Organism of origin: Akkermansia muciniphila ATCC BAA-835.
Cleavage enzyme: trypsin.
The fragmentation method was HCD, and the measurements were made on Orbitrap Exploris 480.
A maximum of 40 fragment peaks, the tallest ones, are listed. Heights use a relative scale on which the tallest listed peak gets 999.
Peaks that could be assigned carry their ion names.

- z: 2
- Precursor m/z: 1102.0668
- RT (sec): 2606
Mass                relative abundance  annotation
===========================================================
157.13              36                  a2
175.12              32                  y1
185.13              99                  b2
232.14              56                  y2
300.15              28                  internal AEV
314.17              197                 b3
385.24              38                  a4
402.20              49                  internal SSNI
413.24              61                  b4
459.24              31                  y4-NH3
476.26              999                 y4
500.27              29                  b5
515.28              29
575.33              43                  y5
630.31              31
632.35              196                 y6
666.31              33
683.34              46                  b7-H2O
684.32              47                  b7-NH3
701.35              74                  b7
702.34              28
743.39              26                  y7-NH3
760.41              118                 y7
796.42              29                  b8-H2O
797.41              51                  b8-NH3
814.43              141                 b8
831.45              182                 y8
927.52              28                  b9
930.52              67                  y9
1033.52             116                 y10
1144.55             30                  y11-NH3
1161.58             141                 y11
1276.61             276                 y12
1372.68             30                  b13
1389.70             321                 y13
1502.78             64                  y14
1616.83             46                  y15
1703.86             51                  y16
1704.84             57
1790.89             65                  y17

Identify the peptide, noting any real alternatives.
LAEVSSNIIDQCVAQGVPFGR
Estimated probability: 99%

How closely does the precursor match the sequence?
With a calculated m/z of 1102.0624, the error comes to +4.0 ppm.

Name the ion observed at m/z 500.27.
m/z 500.27 is labelled b5, which refers to the first 5 residues (LAEVS), charge 1+.

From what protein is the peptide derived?
succinate dehydrogenase (Amuc_0985, B2UQS9), residues 124 to 144.